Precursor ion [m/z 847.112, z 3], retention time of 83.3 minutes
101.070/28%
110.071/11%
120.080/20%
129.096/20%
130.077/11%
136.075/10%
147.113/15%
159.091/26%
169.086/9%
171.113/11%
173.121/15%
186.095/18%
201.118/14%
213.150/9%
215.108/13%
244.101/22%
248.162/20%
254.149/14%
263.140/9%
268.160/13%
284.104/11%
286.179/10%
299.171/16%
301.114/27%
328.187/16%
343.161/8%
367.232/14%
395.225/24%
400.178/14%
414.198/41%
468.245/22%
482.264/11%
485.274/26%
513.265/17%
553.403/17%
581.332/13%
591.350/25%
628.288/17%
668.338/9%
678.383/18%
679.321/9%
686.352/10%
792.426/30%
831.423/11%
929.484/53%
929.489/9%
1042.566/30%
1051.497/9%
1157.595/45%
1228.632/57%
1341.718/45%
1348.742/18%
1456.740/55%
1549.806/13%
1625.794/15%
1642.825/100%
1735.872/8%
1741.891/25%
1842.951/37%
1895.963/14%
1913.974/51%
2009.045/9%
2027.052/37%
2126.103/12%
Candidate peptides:
1) LGQDVLATVWDLADIHNSPVFTK | very strong
PTMs: none; Formula: C116H179N29O35; Backbone bonds with an ion: 20 of 22; Order not fixed by the main ion series: L1-G2, P19-V20
Peak identities:
imm(Q)	101.070
imm(H)	110.071
imm(F)	120.080
y1	147.113
imm(W)	159.091
b2	171.113
y2	248.162
b3	299.171
internal GQD	301.114
internal DVL	328.187
internal QDV	343.161
y3	395.225
b4	414.198
a5	485.274
b5	513.265
y5	591.350
y6	678.383
y7	792.426
y8	929.484
y9	1042.566
y10	1157.595
y11	1228.632
y12	1341.718
y13	1456.740
y14-NH3	1625.794
y14	1642.825
y15	1741.891
y16	1842.951
y17-H2O	1895.963
y17	1913.974
y18-H2O	2009.045
y18	2027.052

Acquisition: The proteins were cleaved with trypsin.